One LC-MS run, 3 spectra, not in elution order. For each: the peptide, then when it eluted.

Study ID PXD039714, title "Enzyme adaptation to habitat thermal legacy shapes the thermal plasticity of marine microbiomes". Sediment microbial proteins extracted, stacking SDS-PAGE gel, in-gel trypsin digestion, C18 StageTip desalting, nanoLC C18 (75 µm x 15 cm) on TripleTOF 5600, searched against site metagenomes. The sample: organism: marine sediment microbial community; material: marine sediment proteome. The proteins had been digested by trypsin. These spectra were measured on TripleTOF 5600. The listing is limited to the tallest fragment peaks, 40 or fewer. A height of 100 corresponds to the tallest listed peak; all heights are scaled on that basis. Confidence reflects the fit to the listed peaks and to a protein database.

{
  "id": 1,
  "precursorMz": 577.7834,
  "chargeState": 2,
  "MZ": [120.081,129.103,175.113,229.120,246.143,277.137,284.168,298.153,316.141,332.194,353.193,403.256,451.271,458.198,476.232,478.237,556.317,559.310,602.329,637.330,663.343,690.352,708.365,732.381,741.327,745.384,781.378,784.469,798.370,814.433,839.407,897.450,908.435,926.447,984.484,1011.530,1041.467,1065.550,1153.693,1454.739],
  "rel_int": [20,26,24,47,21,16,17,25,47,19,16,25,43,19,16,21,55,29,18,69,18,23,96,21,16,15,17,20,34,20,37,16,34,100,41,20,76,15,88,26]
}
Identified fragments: {"y3": 451.271, "y5": 637.330, "y6": 708.365, "y7": 839.407, "y8": 926.447, "y9": 1041.467, "b2": 229.120, "y6-18": 690.352, "y8-18": 908.435}
Shortlist: {"IDSMAADIYR": "90%"}
Elution time: 81.1 minutes

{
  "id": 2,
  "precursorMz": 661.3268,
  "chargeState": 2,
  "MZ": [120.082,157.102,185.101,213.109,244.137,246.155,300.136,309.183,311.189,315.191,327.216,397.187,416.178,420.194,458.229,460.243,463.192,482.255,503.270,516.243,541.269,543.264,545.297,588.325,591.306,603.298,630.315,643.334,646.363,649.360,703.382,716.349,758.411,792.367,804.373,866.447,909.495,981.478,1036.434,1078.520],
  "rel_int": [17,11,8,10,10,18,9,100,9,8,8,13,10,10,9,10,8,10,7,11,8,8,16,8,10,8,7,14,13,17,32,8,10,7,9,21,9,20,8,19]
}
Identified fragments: {"y2": 246.155, "y5": 545.297, "y6": 646.363, "y7": 703.382, "y8": 866.447, "y9": 981.478, "y10": 1078.520, "b2": 157.102}
Shortlist: {"GVSPDYGTLADAR": "99%"}
Elution time: 72.8 minutes

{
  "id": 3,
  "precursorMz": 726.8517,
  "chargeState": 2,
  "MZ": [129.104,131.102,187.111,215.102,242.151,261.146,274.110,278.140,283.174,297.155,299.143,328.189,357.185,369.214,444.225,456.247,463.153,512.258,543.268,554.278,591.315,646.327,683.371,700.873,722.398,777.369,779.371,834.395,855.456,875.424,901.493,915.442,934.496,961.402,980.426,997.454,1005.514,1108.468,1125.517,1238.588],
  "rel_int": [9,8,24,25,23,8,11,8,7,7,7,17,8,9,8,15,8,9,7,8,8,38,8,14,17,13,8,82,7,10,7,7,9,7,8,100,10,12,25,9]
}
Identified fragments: {"y6": 646.327, "y7": 777.369, "y8": 834.395, "y9": 997.454, "y10": 1125.517, "y11": 1238.588, "b2": 215.102, "b3": 328.189, "b4": 456.247, "y3-17": 357.185, "y9-17": 980.426, "y10-17": 1108.468, "a2": 187.111, "int. LQ": 242.151}
Shortlist: {"DVLQYGMGTNAQR": "99%"}
Elution time: 76.1 minutes